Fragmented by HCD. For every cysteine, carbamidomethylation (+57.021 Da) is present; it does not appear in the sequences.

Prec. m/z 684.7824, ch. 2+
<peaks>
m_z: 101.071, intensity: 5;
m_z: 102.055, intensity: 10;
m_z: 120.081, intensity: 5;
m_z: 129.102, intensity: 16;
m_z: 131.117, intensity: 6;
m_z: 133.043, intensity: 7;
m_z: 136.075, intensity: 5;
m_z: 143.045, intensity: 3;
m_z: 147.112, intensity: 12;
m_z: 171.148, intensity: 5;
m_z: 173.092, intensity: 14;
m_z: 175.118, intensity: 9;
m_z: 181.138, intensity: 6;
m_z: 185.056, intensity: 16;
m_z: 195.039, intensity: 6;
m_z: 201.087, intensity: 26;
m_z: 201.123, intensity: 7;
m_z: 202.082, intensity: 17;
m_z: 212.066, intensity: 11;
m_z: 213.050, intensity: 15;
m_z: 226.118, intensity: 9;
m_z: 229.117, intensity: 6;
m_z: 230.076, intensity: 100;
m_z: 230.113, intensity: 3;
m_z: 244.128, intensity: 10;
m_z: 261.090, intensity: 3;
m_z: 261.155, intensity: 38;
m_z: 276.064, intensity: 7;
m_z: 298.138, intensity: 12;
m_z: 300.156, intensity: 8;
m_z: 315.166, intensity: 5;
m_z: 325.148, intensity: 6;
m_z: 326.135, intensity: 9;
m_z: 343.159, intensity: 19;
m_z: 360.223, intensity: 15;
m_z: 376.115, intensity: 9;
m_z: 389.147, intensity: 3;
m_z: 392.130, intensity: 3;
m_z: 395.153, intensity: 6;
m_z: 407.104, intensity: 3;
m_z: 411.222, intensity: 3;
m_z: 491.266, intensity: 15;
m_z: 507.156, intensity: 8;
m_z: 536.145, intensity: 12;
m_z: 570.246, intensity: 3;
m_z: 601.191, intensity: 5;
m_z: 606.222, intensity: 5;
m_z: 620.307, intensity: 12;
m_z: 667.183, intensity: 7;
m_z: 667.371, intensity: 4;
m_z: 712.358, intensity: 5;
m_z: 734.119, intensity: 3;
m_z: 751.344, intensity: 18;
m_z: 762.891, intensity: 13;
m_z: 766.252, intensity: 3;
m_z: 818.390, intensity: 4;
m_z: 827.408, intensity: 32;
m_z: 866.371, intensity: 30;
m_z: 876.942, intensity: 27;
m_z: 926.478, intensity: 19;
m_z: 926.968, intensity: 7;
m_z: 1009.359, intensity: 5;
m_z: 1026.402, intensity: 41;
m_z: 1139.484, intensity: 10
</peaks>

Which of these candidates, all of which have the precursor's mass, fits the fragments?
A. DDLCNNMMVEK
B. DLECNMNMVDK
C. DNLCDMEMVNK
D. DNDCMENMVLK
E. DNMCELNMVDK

DNLCDMEMVNK (C). Matched fragment ions of the b and y series: 2 for A, 2 for B, 12 for C, 4 for D and 4 for E.

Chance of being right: 99%
Ions assigned: 102.055 -> imm E, 129.102 -> y1-H2O, 133.043 -> imm C(cam), 147.112 -> y1, 202.082 -> a2, 212.066 -> b2-H2O, 213.050 -> b2-NH3, 230.076 -> b2, 244.128 -> y2-NH3, 261.090 -> int. ME, 261.155 -> y2, 276.064 -> int. CD, 315.166 -> a3, 325.148 -> b3-H2O, 326.135 -> b3-NH3, 343.159 -> b3, 360.223 -> y3, 376.115 -> int. DME, 389.147 -> int. LCD, 392.130 -> int. MEM, 407.104 -> int. CDM, 491.266 -> y4, 507.156 -> int. DMEM, 536.145 -> int. CDME, 570.246 -> y9²⁺, 601.191 -> b5-NH3, 620.307 -> y5, 751.344 -> y6, 866.371 -> y7, 1026.402 -> y8, 1139.484 -> y9